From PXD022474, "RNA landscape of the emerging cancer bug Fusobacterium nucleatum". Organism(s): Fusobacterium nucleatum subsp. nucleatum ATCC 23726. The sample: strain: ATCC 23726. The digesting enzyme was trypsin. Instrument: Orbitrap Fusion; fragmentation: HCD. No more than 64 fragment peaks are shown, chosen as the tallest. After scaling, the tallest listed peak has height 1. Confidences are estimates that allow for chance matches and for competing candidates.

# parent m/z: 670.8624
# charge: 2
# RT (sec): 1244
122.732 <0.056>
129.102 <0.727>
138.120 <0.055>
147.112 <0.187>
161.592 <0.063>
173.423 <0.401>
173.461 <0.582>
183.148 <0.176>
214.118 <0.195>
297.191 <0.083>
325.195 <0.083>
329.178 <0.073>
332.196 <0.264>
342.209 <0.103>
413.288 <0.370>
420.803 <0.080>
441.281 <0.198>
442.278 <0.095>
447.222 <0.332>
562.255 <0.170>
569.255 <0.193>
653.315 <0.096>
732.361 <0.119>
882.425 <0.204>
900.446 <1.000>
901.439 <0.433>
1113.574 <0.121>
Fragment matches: 147.112 y1 +K, 332.196 y3 +GQ, 447.222 y4 +D, 562.255 y5 +D, 732.361 y7 +GI, 900.446 y9 +PA, 1113.574 y11 +NV, 342.209 b3 +KVN, 441.281 b4 +V, 129.102 y1-H2O, 882.425 y9-H2O, 413.288 a4, 214.118 internal VN
Matches:
#1 KVNVPAGIDDGQK (0.99)
Elemental formula: C57H97N17O20
Monoisotopic mass: 1339.7096 Da
Error: +0.5 ppm
Bond coverage: 8 of 12
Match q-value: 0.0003
Protein: Chaperone protein DnaJ (dnaJ, Q8RH03)
Protein positions: 233-245
Species: Fusobacterium nucleatum
Residues the ladder does not order: K1-V2, P5-A6, G7-I8, G11-Q12